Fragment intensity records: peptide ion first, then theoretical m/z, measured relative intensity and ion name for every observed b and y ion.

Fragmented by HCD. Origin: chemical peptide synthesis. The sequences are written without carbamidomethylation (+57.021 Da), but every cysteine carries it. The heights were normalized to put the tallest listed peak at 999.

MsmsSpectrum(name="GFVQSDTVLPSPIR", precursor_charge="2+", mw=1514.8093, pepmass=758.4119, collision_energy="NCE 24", peaks=[(175.119, 30, "y(1)"), (205.097, 190, "b(2)"), (304.166, 200, "b(3)"), (385.256, 80, "y(3)"), (432.224, 60, "b(4)"), (472.288, 40, "y(4)"), (519.256, 50, "b(5)"), (569.341, 999, "y(5)"), (606.833, 100, "y(11)^2+"), (634.283, 30, "b(6)"), (656.367, 60, "y(12)^2+"), (682.425, 440, "y(6)"), (735.331, 40, "b(7)"), (781.493, 110, "y(7)"), (834.399, 70, "b(8)"), (882.541, 100, "y(8)"), (947.483, 90, "b(9)"), (997.568, 120, "y(9)"), (1084.600, 270, "y(10)"), (1212.658, 120, "y(11)"), (1311.727, 10, "y(12)")])

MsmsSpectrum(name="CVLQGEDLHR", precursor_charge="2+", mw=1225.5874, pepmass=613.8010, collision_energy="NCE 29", peaks=[(175.119, 170, "y(1)"), (260.106, 879, "b(2)"), (312.178, 70, "y(2)"), (373.190, 280, "b(3)"), (425.262, 110, "y(3)"), (484.251, 170, "y(8)^2+"), (501.249, 40, "b(4)"), (540.289, 90, "y(4)"), (669.331, 30, "y(5)"), (726.353, 799, "y(6)"), (802.340, 20, "b(7)"), (854.411, 559, "y(7)"), (967.496, 999, "y(8)"), (1052.483, 30, "b(9)"), (1066.564, 30, "y(9)")])

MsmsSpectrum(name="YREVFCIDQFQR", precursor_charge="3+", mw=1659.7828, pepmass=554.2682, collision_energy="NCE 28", peaks=[(175.119, 100, "y(1)"), (289.656, 10, "y(4)^2+"), (303.178, 110, "y(2)"), (320.172, 20, "b(2)"), (347.169, 40, "y(5)^2+"), (348.179, 70, "b(5)^2+"), (403.711, 30, "y(6)^2+"), (428.195, 200, "b(6)^2+"), (449.214, 30, "b(3)"), (450.246, 280, "y(3)"), (483.727, 30, "y(7)^2+"), (484.737, 30, "b(7)^2+"), (542.250, 30, "b(8)^2+"), (548.283, 290, "b(4)"), (557.261, 10, "y(8)^2+"), (578.305, 390, "y(4)"), (606.279, 10, "b(9)^2+"), (693.331, 999, "y(5)"), (695.351, 509, "b(5)"), (806.416, 380, "y(6)"), (855.382, 490, "b(6)"), (966.446, 100, "y(7)"), (968.466, 90, "b(7)"), (1083.493, 60, "b(8)"), (1211.551, 30, "b(9)")])

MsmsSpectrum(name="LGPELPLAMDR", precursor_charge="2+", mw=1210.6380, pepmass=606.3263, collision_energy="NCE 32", peaks=[(171.113, 10, "b(2)"), (175.119, 70, "y(1)"), (268.166, 10, "b(3)"), (290.146, 10, "y(2)"), (351.684, 50, "y(6)^2+"), (397.208, 110, "b(4)"), (408.226, 30, "y(7)^2+"), (421.186, 20, "y(3)"), (492.223, 40, "y(4)"), (510.292, 30, "b(5)"), (521.273, 140, "y(9)^2+"), (549.784, 10, "y(10)^2+"), (605.308, 30, "y(5)"), (702.360, 999, "y(6)"), (815.444, 160, "y(7)"), (944.487, 60, "y(8)"), (1041.540, 30, "y(9)"), (1098.561, 40, "y(10)")])

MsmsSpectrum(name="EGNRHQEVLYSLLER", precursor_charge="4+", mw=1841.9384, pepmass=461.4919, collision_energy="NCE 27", peaks=[(175.119, 150, "y(1)"), (209.126, 70, "y(3)^2+"), (265.668, 50, "y(4)^2+"), (304.162, 340, "y(2)"), (309.184, 10, "y(5)^2+"), (361.670, 60, "b(6)^2+"), (417.246, 999, "y(3)"), (426.191, 450, "b(7)^2+"), (438.546, 20, "b(11)^3+"), (475.726, 729, "b(8)^2+"), (530.330, 270, "y(4)"), (532.268, 839, "b(9)^2+"), (594.274, 50, "b(5)"), (613.799, 290, "b(10)^2+"), (617.362, 250, "y(5)"), (657.315, 270, "b(11)^2+"), (722.333, 30, "b(6)"), (780.425, 30, "y(6)"), (851.375, 30, "b(7)"), (950.444, 40, "b(8)"), (1063.528, 30, "b(9)")])

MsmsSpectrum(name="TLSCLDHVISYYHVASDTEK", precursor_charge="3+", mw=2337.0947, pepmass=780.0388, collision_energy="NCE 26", peaks=[(147.113, 182, "y(1)"), (215.139, 272, "b(2)"), (377.203, 182, "y(3)"), (443.717, 272, "y(8)^2+"), (650.299, 636, "y(6)"), (706.838, 182, "y(12)^2+"), (749.368, 363, "y(7)"), (795.375, 272, "b(13)^2+"), (824.902, 182, "y(14)^2+"), (844.909, 272, "b(14)^2+"), (880.427, 91, "b(15)^2+"), (882.415, 182, "y(15)^2+"), (886.427, 272, "y(8)"), (938.957, 182, "y(16)^2+"), (981.457, 182, "b(17)^2+"), (1018.973, 182, "y(17)^2+"), (1039.524, 91, "b(9)"), (1049.490, 91, "y(9)"), (1062.489, 999, "y(18)^2+"), (1096.502, 91, "b(19)^2+"), (1299.585, 91, "y(11)"), (1452.683, 182, "b(12)")])

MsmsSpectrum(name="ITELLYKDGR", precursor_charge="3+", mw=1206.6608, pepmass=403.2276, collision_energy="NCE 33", peaks=[(175.119, 50, "y(1)"), (215.139, 200, "b(2)"), (232.140, 659, "y(2)"), (238.135, 20, "y(4)^2+"), (319.666, 90, "y(5)^2+"), (344.182, 300, "b(3)"), (347.167, 230, "y(3)"), (376.208, 140, "y(6)^2+"), (432.751, 230, "y(7)^2+"), (457.266, 50, "b(4)"), (475.262, 360, "y(4)"), (488.771, 40, "b(8)^2+"), (497.272, 50, "y(8)^2+"), (547.796, 170, "y(9)^2+"), (638.326, 999, "y(5)"), (751.410, 599, "y(6)"), (864.494, 340, "y(7)"), (993.536, 30, "y(8)")])